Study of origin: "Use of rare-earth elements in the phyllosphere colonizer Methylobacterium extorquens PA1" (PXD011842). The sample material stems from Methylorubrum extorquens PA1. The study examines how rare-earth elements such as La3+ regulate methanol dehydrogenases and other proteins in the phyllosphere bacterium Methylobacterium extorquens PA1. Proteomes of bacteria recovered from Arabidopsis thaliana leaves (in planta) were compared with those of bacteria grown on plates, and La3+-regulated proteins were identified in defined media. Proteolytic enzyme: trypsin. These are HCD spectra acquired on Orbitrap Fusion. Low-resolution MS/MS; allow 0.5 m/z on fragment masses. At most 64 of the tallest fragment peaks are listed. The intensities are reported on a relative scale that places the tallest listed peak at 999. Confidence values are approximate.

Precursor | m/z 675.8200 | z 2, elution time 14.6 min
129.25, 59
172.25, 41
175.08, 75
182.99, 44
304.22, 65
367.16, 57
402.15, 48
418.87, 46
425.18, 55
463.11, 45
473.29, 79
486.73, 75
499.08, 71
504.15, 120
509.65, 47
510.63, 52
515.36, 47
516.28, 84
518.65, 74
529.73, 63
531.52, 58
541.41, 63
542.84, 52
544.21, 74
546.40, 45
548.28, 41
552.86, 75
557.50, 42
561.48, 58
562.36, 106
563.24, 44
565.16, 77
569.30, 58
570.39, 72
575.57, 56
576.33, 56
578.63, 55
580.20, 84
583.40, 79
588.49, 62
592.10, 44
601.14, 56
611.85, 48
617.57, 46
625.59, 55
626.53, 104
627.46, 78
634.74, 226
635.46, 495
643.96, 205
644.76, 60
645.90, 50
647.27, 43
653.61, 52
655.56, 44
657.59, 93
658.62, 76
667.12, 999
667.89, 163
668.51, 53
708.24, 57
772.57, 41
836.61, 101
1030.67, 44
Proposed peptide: QADSIKQM(+15.99)EER
Est. probability: 99%
Explained intensity: 29%
Bond coverage: 6 of 10
Neutral mass: 1349.625 Da
Residues the ladder does not order: Q1-S4, M8-E9
Peak identities: 175.08 = y1, 304.22 = y2, 580.20 = y4, 708.24 = y5, 836.61 = y6, 402.15 = b4, 515.36 = b5, 562.36 = y4-18, 182.99 = b2-17, 172.25 = a2, 667.12 = p-18^2